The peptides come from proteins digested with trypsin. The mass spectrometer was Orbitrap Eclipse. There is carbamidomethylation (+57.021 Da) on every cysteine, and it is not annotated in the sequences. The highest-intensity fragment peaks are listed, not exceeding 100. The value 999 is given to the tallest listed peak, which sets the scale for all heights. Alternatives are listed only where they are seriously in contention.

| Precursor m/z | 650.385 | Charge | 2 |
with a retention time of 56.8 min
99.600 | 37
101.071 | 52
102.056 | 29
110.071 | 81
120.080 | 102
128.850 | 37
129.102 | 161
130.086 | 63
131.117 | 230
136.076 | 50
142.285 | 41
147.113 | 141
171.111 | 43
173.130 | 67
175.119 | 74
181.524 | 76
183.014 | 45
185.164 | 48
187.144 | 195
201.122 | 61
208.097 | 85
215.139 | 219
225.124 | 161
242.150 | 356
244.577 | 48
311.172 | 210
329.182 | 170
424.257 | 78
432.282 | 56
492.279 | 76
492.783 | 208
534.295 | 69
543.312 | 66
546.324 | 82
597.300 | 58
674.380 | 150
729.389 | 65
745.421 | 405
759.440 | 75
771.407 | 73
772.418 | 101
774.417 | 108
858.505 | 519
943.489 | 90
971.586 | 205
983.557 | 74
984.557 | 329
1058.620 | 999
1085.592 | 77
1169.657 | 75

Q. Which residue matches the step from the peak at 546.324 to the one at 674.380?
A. The peaks are 128.056 apart, matching glutamine (Q) with residue mass 128.059.

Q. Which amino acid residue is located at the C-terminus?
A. Lysine, K.

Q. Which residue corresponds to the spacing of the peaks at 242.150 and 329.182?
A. The observed gap, 87.032, agrees with the residue mass of serine (S), 87.032.

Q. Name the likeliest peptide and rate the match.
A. LQSILAQNTALK (very strong, 99%)

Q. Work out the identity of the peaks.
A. y1 = 147.113; y4 = 432.282; y5 = 546.324; y6 = 674.380; y7 = 745.421; y8 = 858.505; y9 = 971.586; y10 = 1058.620; b2 = 242.150; b3 = 329.182; y1-18 = 129.102; y1-17 = 130.086; y11-17 = 1169.657; b2-17 = 225.124; b3-18 = 311.172; b4-18 = 424.257; int. SI-28 = 173.130; int. SI = 201.122; imm Q = 101.071

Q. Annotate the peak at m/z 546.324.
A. That peak, m/z 546.324, is y5: the last 5 residues (NTALK), charge 1+.

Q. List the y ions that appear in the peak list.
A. y1, y4, y5, y6, y7, y8, y9 and y10.

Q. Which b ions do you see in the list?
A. b2 and b3.

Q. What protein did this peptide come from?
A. ATP-dependent RNA helicase (TGME49_244000, S8GPL4), residues 556 to 567.